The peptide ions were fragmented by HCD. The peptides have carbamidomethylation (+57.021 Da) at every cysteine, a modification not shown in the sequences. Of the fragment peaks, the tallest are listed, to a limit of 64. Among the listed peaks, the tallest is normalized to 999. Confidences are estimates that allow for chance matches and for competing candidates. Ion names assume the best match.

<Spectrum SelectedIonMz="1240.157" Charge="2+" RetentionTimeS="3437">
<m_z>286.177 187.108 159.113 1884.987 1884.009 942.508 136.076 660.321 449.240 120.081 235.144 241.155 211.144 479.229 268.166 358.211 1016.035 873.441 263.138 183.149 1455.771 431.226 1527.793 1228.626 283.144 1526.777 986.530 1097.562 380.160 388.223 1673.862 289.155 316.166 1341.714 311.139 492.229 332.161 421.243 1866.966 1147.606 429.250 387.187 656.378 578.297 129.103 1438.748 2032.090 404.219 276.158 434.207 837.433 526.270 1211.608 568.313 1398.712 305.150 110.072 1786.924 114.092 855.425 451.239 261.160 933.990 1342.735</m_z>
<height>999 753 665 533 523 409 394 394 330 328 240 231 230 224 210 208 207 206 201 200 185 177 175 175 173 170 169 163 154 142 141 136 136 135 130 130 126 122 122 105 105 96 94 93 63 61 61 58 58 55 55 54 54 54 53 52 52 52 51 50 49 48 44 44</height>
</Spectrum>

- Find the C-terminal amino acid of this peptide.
  K = lysine.

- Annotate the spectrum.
  y2 +EK (276.158), y4 +SE (492.229), y6 +PA (660.321), y8 +GR (873.441), y9 +L (986.530), y11 +NQ (1228.626), y12 +L (1341.714), y13 +N (1455.771), y14 +A (1526.777), y15 +F (1673.862), y15^2 (837.433), y16 +L (1786.924), y17 +P (1884.009), y17^2 (942.508), y18^2 +F (1016.035), y19^2 +Y (1097.562), b2 +SV (187.108), b3 +V (286.177), b4 +Y (449.240), y1-18 (129.103), y3-18 (387.187), y8-18 (855.425), y11-17 (1211.608), y13-17 (1438.748), y17-17 (1866.966), y17-17^2 (933.990), b3-18 (268.166), b4-18 (431.226), b5-18 (578.297), a2 (159.113), a4 (421.243), PL-28 internal (183.149), PL internal (211.144), VY-28 internal (235.144), LF internal (261.160), VY internal (263.138), YF-28 internal (283.144), YF internal (311.139), FPL internal (358.211), PLFA internal (429.250), PLFANL internal (656.378), F immonium (120.081), Y immonium (136.076), y14 iso1 (1527.793)

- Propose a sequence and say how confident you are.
  - SVVYFPLFANLNQLGRPASEEK 99%

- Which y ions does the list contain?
  y2, y4, y6, y8, y9, y11, y12, y13, y14, y15, y16, y17, y18 and y19.

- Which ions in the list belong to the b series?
  b2, b3 and b4.